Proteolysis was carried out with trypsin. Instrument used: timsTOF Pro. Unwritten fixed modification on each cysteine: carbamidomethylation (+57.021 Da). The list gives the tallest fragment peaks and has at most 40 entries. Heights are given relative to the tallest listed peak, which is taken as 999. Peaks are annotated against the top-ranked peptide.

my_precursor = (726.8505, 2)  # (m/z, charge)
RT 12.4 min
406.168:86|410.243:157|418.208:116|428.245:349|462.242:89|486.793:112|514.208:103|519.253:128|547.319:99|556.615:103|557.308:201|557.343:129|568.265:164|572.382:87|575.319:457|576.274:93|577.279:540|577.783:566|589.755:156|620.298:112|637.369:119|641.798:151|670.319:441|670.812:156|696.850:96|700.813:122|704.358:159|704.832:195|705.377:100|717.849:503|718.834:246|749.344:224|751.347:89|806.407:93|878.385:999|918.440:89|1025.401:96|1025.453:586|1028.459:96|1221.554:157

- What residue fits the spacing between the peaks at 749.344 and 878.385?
  Difference 129.041, in line with glutamate (E) (residue mass 129.043).

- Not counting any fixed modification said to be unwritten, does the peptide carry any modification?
  No, there is none to report.

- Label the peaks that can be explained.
  418.208 y4, 519.253 y5, 620.298 y6, 749.344 y7, 878.385 y8, 1025.453 y9, 577.279 y10++, 641.798 y11++, 670.319 y12++, 428.245 b4, 575.319 b5, 704.358 b6, 1221.554 b11, 568.265 y10-H2O++, 410.243 b4-H2O, 557.308 b5-H2O, 717.849 precursor-H2O++, 577.783 y10++ 13C

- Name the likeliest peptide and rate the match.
  1) LGEKFEETTADGR (confidence 0.99)

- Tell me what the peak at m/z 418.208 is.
  m/z 418.208 is labelled y4, which refers to the last 4 residues (ADGR), charge 1+.

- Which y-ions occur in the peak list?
  y4, y5, y6, y7, y8, y9, y10, y11 and y12.

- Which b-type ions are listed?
  b4, b5, b6 and b11.

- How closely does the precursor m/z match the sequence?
  From the calculated m/z, 726.8519, an error of -1.9 ppm follows.